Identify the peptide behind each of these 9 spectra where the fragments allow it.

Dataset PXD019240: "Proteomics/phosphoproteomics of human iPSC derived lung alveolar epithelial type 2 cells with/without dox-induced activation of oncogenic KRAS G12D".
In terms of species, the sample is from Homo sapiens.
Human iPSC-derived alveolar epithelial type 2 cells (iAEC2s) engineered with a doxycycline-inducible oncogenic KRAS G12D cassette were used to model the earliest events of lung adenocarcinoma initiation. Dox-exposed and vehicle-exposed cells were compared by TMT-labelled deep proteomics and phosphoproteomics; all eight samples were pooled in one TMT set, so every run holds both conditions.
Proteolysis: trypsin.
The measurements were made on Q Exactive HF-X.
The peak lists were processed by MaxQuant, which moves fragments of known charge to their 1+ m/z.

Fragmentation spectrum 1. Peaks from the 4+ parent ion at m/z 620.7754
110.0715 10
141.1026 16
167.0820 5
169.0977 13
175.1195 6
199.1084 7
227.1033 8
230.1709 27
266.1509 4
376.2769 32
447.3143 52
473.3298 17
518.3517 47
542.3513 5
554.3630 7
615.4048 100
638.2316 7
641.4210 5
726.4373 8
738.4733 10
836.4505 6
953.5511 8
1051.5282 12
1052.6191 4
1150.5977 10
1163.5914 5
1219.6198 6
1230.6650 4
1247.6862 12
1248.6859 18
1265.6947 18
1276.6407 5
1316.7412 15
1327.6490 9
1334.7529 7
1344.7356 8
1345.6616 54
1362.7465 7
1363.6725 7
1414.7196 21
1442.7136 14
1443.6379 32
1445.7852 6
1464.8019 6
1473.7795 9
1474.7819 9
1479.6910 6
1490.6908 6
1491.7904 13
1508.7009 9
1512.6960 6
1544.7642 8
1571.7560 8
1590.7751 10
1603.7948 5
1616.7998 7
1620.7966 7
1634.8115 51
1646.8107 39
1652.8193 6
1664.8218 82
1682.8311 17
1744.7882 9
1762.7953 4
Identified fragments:
- y1 +K(+229.16), 376.2769
- y2 +A, 447.3143
- y3 +A, 518.3517
- y4 +P, 615.4048
- y5-H2O, 726.4373
- b3-H2O, 554.3630
- b7-H3PO4, 1051.5282
- b8-H3PO4, 1150.5977
- whole tag, 230.1709
Top candidate: (+229.16)-RVSSS(+79.97)RS(+79.97)VS(+79.97)GS(+79.97)PEPAAK(+229.16)
How sure: 0.15
Other contenders: (+229.16)-RVS(+79.97)SSRS(+79.97)VS(+79.97)GS(+79.97)PEPAAK(+229.16) - 0.15; (+229.16)-RVSS(+79.97)SRS(+79.97)VS(+79.97)GS(+79.97)PEPAAK(+229.16) - 0.15; (+229.16)-RVS(+79.97)SS(+79.97)RSVS(+79.97)GS(+79.97)PEPAAK(+229.16) - 0.10; something else - 0.45
Localization is not certain.

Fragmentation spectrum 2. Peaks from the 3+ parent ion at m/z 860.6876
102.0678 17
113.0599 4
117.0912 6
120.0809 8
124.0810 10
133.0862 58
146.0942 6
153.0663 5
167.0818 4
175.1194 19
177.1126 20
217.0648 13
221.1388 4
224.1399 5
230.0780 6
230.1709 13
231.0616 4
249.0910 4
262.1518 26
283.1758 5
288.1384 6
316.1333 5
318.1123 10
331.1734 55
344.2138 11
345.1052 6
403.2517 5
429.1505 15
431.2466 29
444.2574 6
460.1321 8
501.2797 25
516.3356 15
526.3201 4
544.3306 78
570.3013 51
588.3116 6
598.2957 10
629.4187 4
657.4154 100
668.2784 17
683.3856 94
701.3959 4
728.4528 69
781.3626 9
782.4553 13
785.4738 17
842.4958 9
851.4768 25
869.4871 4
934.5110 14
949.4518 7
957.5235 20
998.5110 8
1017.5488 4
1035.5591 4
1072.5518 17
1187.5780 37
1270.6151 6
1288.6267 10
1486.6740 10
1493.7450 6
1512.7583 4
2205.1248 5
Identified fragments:
- y1 +R, 175.1194
- y2 +S, 262.1518
- y3 +S(+79.97), 429.1505
- b1 +(+229.16)-N, 344.2138
- b2 +S, 431.2466
- b3 +L, 544.3306
- b4 +L, 657.4154
- b5 +A, 728.4528
- b6 +G, 785.4738
- b7 +G, 842.4958
- b8 +D, 957.5235
- b9 +D, 1072.5518
- b10 +D, 1187.5780
- b11 +T, 1288.6267
- y3-H3PO4, 331.1734
- y4-H3PO4, 444.2574
- y5-H3PO4, 501.2797
- y6-H3PO4, 668.2784
- y7-H3PO4, 781.3626
- b3-H2O, 526.3201
- b11-H2O, 1270.6151
- a2, 403.2517
- a3, 516.3356
- a4, 629.4187
- int GGD, 230.0780
- int DD, 231.0616
- int TM(+15.99), 249.0910
- int GGDD, 345.1052
- whole tag, 230.1709
Top candidate: (+229.16)-NSLLAGGDDDTM(+15.99)S(+79.97)VIS(+79.97)GIS(+79.97)SR
How sure: 0.85
Other contenders: something else - 0.15
Elemental formula: C92[13C]4H166N26[15N]O47P3S

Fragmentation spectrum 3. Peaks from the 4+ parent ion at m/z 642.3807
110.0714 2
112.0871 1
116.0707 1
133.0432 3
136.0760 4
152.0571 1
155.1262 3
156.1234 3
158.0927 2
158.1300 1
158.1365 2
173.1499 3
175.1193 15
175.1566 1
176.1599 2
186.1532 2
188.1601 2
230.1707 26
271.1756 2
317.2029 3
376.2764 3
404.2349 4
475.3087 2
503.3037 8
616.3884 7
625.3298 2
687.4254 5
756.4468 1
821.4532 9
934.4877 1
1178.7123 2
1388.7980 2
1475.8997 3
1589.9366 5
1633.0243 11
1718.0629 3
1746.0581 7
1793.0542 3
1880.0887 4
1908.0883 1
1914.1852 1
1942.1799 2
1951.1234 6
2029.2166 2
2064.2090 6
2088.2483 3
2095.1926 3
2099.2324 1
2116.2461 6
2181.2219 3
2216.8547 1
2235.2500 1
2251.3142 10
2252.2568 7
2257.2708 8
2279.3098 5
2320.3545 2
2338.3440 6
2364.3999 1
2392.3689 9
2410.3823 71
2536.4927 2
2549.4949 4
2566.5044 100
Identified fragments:
- y1 +R, 175.1193
- y5, 625.3298
- y7 +PV, 821.4532
- y8 +K(+229.16), 1178.7123
- y10 +PK(+229.16), 1633.0243
- y11 +C(+57.02), 1793.0542
- y12 +S, 1880.0887
- y13 +A, 1951.1234
- y14 +L, 2064.2090
- b1 +(+229.16)-S, 317.2029
- b2 +S, 404.2349
- b3 +V, 503.3037
- b4 +L, 616.3884
- b5 +A, 687.4254
- b7 +SC(+57.02), 934.4877
- b9 +PK(+229.16), 1388.7980
- b10 +K(+229.16), 1746.0581
- b12 +PV, 1942.1799
- b13 +S, 2029.2166
- b14 +S, 2116.2461
- b15 +Y, 2279.3098
- y1-NH3, 158.0927
- y2-NH3, 271.1756
- b6-H2O, 756.4468
- b14-NH3, 2099.2324
- a3, 475.3087
- a10, 1718.0629
- a12, 1914.1852
- a14, 2088.2483
- a15, 2251.3142
- parent, 2566.5044
- imm. R-NH3, 112.0871
- imm. C(cam), 133.0432
- imm. Y, 136.0760
- whole tag, 230.1707
Top candidate: (+229.16)-SSVLASC(+57.02)PK(+229.16)K(+229.16)PVSSYLR
How sure: 0.99
Elemental formula: C106[13C]12H199N26[15N]3O31S; Specificity: one end was not made by the enzyme

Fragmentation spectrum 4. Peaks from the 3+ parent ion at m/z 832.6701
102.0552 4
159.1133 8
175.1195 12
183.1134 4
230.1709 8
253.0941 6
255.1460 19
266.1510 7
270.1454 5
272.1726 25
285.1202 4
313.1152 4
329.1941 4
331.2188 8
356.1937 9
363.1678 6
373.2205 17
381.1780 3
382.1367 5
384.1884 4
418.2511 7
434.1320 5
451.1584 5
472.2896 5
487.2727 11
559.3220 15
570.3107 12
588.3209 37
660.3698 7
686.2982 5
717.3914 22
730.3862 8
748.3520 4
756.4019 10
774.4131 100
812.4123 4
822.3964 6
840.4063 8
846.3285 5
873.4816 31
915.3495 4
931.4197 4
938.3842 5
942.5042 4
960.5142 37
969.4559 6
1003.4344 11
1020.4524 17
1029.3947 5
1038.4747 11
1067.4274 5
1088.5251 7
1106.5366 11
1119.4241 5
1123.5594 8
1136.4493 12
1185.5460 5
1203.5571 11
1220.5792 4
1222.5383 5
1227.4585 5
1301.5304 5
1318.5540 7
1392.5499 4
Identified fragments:
- y1 +R, 175.1195
- y2 +P, 272.1726
- y3 +T, 373.2205
- y4 +V, 472.2896
- y5 +S, 559.3220
- y6 +T, 660.3698
- y7 +G, 717.3914
- y8 +G, 774.4131
- y9 +V, 873.4816
- y10 +S, 960.5142
- b1 +(+229.16)-T, 331.2188
- b2 +S, 418.2511
- b4 +S(+79.97)T, 686.2982
- b5 +C(+57.02), 846.3285
- y2-NH3, 255.1460
- y3-NH3, 356.1937
- y8-H2O, 756.4019
- y10-H2O, 942.5042
- b3-H3PO4, 487.2727
- b4-H3PO4, 588.3209
- b5-H3PO4, 748.3520
- b6-H3PO4, 915.3495
- b7-H3PO4, 1029.3947
- imm. E, 102.0552
- whole tag, 230.1709
Top candidate: (+229.16)-TSS(+79.97)TC(+57.02)S(+79.97)NES(+79.97)LSVGGTSVTPR
How sure: 0.75
Other contenders: (+229.16)-TSST(+79.97)C(+57.02)S(+79.97)NES(+79.97)LSVGGTSVTPR - 0.15
Localization is not certain.

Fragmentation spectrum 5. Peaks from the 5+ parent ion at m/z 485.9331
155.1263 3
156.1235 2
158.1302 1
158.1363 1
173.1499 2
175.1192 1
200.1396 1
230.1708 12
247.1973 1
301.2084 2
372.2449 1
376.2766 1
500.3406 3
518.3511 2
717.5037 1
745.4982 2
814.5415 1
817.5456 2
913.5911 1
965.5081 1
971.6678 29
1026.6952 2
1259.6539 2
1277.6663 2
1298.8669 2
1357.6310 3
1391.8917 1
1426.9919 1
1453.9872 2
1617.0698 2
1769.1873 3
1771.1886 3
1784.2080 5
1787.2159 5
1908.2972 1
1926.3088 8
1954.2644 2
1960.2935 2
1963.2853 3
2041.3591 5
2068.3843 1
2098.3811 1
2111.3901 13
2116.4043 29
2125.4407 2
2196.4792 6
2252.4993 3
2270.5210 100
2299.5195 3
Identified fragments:
- y1 +K(+229.16), 376.2766
- y3 +AA, 518.3511
- y10, 1926.3088
- b3 +AAK(+229.16), 500.3406
- b8, 1453.9872
- b10 +PK(+229.16), 1908.2972
- whole tag, 230.1708
Top candidate: AAK(+229.16)PK(+229.16)AAK(+229.16)PK(+229.16)AAK(+229.16)
How sure: 0.50
Other contenders: something else - 0.50

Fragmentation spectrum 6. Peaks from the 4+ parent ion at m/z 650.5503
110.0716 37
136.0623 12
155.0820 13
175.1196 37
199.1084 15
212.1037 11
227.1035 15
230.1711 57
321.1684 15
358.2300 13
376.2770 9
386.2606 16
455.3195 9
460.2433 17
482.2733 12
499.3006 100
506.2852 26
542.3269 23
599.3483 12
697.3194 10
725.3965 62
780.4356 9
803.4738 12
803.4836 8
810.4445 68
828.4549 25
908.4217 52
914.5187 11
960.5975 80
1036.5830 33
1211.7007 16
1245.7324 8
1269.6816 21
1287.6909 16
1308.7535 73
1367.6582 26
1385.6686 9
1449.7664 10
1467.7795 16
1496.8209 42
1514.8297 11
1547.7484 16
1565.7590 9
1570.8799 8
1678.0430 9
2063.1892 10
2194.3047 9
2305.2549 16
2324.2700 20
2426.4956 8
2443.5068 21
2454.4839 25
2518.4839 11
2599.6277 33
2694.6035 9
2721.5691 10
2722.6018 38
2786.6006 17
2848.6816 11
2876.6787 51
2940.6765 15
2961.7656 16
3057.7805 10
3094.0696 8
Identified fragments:
- y1 +R, 175.1196
- y5, 499.3006
- y7 +PE, 725.3965
- y10 +PTL, 1036.5830
- b4, 697.3194
- y5-NH3, 482.2733
- b3-H3PO4, 542.3269
- b4-H3PO4, 599.3483
- b7-H3PO4, 908.4217
- int PGG, 212.1037
- imm. H, 110.0716
- whole tag, 230.1711
Top candidate: (+229.16)-RS(+79.97)SGAGT(+79.97)PRHS(+79.97)PTLPEPGGLR
How sure: 0.45
Other contenders: (+229.16)-RSS(+79.97)GAGT(+79.97)PRHS(+79.97)PTLPEPGGLR - 0.35; something else - 0.20
Localization is not certain.

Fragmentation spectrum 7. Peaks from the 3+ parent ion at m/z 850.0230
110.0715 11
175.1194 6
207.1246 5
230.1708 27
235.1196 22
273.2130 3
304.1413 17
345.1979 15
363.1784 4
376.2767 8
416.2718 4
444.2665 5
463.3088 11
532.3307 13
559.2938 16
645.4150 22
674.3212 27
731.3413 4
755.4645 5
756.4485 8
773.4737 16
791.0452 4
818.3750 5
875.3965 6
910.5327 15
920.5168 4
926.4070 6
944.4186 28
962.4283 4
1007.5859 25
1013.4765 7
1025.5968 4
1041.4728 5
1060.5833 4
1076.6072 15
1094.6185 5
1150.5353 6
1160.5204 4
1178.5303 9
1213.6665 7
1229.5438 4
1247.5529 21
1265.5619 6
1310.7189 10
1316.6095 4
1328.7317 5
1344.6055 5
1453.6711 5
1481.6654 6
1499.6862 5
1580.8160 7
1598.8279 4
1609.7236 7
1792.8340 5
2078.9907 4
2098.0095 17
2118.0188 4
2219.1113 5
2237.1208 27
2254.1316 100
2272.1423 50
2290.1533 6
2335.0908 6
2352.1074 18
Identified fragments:
- y1 +K(+229.16), 376.2767
- y2 +S, 463.3088
- b1 +(+229.16)-D, 345.1979
- b2 +V, 444.2665
- b3 +D, 559.2938
- b4 +D, 674.3212
- b5 +G, 731.3413
- b6 +S, 818.3750
- b7 +G, 875.3965
- y3-H3PO4, 532.3307
- y4-H3PO4, 645.4150
- y5-H3PO4, 773.4737
- y6-H3PO4, 910.5327
- y7-H3PO4, 1007.5859
- b8-H3PO4, 944.4186
- b9-H3PO4, 1041.4728
- b10-H3PO4, 1178.5303
- a2, 416.2718
- int PHQ, 363.1784
- imm. H, 110.0715
- whole tag, 230.1708
Top candidate: (+229.16)-DVDDGSGS(+79.97)PHS(+79.97)PHQLS(+79.97)SK(+229.16)
How sure: 0.95
Elemental formula: C91[13C]8H159N26[15N]2O44P3

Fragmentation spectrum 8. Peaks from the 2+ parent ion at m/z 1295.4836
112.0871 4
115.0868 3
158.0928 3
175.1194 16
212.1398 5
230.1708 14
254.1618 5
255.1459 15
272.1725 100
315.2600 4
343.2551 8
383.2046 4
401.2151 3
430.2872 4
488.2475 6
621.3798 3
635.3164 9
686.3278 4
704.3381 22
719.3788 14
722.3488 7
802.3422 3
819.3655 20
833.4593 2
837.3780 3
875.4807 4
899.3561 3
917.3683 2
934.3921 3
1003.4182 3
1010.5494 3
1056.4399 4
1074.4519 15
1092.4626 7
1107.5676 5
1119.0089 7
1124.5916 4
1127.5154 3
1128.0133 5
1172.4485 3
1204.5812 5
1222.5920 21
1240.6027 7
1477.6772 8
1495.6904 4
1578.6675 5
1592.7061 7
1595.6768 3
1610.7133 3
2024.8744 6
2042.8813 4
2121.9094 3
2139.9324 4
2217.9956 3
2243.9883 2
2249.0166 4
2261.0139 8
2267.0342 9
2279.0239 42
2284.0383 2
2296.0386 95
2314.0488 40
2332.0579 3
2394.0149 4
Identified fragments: no assignments
Top candidate: unknown

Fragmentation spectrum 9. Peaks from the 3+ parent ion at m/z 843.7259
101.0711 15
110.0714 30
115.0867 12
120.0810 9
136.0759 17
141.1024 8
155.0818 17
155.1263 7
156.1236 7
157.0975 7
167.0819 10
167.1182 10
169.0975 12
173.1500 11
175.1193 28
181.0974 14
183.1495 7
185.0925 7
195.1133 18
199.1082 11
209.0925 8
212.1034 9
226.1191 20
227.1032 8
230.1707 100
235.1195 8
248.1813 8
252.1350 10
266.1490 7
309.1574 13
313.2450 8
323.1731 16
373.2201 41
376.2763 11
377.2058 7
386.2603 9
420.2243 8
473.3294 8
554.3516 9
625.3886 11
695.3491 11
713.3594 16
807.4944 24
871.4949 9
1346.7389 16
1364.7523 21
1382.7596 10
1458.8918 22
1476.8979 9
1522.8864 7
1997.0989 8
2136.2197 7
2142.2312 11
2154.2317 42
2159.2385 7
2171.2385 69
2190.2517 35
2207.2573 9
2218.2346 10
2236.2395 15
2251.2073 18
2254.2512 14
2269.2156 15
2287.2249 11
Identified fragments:
- y1 +R, 175.1193
- y3 +PT, 373.2201
- b1 +(+229.16)-M(+15.99), 377.2058
- y7-H3PO4, 713.3594
- b3-CH4SO, 554.3516
- b4-CH4SO, 625.3886
- b6-H3PO4, 871.4949
- imm. Q, 101.0711
- whole tag, 230.1707
Top candidate: (+229.16)-M(+15.99)LQAIS(+79.97)PK(+229.16)QS(+79.97)PSSS(+79.97)PTR
How sure: 0.50
Other contenders: (+229.16)-M(+15.99)LQAIS(+79.97)PK(+229.16)QS(+79.97)PS(+79.97)SSPTR - 0.10; something else - 0.40
Localization is not certain.